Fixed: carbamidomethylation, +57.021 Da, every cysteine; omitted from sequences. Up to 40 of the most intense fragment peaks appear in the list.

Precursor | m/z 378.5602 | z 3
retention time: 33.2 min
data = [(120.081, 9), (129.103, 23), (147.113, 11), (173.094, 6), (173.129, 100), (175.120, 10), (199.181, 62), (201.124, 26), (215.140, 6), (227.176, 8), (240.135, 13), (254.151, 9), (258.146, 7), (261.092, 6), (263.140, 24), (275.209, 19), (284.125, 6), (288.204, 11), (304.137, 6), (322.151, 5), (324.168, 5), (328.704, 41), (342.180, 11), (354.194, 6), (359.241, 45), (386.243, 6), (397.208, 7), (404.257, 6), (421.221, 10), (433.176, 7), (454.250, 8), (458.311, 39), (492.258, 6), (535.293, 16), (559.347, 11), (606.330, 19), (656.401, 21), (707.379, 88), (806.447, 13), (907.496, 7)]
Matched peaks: 147.11 -> y1+ +K, 275.21 -> y2+ +K, 535.29 -> y4+ +ME, 606.33 -> y5+ +A, 707.38 -> y6+ +T, 354.19 -> y6++, 806.45 -> y7+ +V, 907.50 -> y8+ +T, 454.25 -> y8++, 227.18 -> b2+ +LI, 129.10 -> y1-H2O+, 386.24 -> y3-H2O+, 199.18 -> a2+, 433.18 -> int. TAME
Rank 1: LITVTAMEKK
Estimated probability: 0.99
Explained intensity: 40% | Backbone bonds with an ion: 7 of 9 | Protein: GATOR1 complex protein NPRL2 (NPRL2, Q8WTW4) | Species: Homo sapiens | Stretches of unproven order: M7-E8

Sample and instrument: Sample organism: Homo sapiens. The proteins had been digested by trypsin. Fragmentation technique: HCD.